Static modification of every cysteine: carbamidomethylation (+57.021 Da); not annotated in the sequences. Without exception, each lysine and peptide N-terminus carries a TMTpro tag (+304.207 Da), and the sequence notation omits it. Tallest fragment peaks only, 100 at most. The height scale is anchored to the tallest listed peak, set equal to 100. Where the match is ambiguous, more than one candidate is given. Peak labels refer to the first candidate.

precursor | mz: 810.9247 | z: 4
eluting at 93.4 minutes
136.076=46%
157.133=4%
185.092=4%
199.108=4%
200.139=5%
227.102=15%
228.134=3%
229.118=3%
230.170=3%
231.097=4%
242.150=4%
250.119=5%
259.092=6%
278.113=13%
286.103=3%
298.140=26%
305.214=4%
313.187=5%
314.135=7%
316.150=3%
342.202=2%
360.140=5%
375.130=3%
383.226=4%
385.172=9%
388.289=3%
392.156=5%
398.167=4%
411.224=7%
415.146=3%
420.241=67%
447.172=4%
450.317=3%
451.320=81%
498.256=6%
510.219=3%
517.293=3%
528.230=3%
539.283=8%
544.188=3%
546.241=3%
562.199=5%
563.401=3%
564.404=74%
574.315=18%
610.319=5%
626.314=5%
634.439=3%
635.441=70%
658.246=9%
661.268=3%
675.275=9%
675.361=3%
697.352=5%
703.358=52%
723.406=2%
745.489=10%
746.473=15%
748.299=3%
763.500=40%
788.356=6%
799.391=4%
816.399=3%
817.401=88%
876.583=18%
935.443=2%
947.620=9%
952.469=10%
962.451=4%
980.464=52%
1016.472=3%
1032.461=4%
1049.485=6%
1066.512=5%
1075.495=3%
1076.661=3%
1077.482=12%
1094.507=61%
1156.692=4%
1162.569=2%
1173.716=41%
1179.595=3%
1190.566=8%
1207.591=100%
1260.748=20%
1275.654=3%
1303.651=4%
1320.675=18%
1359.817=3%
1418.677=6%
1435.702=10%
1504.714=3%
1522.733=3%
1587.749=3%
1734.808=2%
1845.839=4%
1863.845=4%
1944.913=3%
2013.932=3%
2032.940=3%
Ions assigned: imm(Y) at 136.076, int(SP) at 185.092, int(PE-CO) at 199.108, int(NL-CO) at 200.139, int(PE) at 227.102, int(NL) at 228.134, int(LD) at 229.118, int(TE) at 231.097, int(LQ) at 242.150, int(NY-CO) at 250.119, int(EE) at 259.092, int(NY) at 278.113, int(PEA) at 298.140, tag ion at 305.214, int(ALQ) at 313.187, int(SPE) at 314.135, int(LDS) at 316.150, int(LLD) at 342.202, int(TEE) at 360.140, int(SPEA) at 385.172, int(NYN) at 392.156, int(PGEN) at 398.167, int(PEAL) at 411.224, b1 at 420.241, int(STEE) at 447.172, y1 at 451.320, b2 at 517.293, int(PEALQ) at 539.283, y2 at 564.404, b3 at 574.315, int(PEALQA) at 610.319, y3 at 635.441, int(PGENYN) at 675.275, a4 at 675.361, b4 at 703.358, y4-H2O at 745.489, y4-NH3 at 746.473, y4 at 763.500, b5-H2O at 799.391, b5 at 817.401, y5 at 876.583, y6 at 947.620, a6 at 952.469, b6-H2O at 962.451, b6 at 980.464, a7 at 1066.512, y7 at 1076.661, b7-NH3 at 1077.482, b7 at 1094.507, y8-NH3 at 1156.692, y8 at 1173.716, a8 at 1179.595, b8-NH3 at 1190.566, b8 at 1207.591, y9 at 1260.748, b9-NH3 at 1303.651, b9 at 1320.675, y10 at 1359.817, b10-NH3 at 1418.677, b10 at 1435.702, b11-H2O at 1504.714, b11 at 1522.733, b13-H2O at 1734.808, b14-H2O at 1863.845
Possible sequences:
1) DPGENYNLLDSTEEVSPEALQALK, 0.99
Modifications: only the fixed ones; Precursor error: +0.1 ppm; Explained intensity: 90%; Bond coverage: 21 of 23; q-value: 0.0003; Precursor neutral mass: 3239.670 Da; Order not shown by the fragments: T12-E14

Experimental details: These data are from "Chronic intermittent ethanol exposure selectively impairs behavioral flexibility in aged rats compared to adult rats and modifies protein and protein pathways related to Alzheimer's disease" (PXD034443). Sampled organism(s): Rattus norvegicus. Recorded for this sample: material: hippocampus; time: aged (70 weeks old at start); tmt mix: ethanol gavage and water gavage rats; fraction: 15. Cleaved with trypsin. Instrument for these spectra: Q Exactive HF.